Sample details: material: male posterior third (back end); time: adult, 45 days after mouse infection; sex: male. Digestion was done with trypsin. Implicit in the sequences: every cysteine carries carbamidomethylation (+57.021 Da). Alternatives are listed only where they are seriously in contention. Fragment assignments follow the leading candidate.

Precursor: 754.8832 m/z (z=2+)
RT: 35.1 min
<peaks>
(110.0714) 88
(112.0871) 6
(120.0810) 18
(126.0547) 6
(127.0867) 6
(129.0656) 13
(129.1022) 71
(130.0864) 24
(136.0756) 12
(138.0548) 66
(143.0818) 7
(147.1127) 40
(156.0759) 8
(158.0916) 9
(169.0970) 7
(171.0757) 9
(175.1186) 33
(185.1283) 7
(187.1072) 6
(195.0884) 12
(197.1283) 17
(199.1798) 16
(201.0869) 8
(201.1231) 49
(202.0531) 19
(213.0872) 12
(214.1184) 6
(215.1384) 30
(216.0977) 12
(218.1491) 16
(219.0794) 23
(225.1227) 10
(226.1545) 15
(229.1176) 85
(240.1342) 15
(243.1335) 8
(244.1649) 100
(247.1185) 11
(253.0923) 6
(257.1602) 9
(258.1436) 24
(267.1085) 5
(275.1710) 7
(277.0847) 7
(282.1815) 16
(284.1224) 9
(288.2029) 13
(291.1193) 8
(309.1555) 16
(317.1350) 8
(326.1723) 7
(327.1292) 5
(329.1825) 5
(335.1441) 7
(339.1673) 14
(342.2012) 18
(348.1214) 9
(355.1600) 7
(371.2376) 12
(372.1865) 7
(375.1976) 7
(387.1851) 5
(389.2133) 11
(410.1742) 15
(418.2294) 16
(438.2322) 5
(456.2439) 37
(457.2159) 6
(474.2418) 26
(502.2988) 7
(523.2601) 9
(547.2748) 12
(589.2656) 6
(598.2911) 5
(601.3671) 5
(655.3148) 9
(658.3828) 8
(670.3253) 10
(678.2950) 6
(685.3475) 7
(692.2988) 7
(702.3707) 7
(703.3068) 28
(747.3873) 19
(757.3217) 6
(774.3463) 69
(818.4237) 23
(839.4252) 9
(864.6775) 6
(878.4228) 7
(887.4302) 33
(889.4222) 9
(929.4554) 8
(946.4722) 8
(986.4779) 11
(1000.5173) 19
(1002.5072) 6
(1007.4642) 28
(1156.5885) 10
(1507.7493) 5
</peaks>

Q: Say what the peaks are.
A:
ion	m/z
y1	147.1127
y2	275.1710
y3	389.2133
y4	502.2988
y6	702.3707
y7	839.4252
y10	1156.5885
b2	216.0977
b4	410.1742
b5	523.2601
b6	670.3253
b8	878.4228
b9	1007.4642
y1-H2O	129.1022
y1-NH3	130.0864
y2-H2O	257.1602
y2-NH3	258.1436
y3-NH3	372.1865
y6-NH3	685.3475
b3-H2O	335.1441
imm(H)	110.0714
imm(F)	120.0810

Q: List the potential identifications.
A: {"NTHGLFHAELNQK": "99%"}
Probable second peptide in the scan: AM[Oxidation]ESQQASLEAEAK (2+), giving y2 218.1491, b2 219.0794, b3 348.1214, y4 418.2294, y7 747.3873, y8 818.4237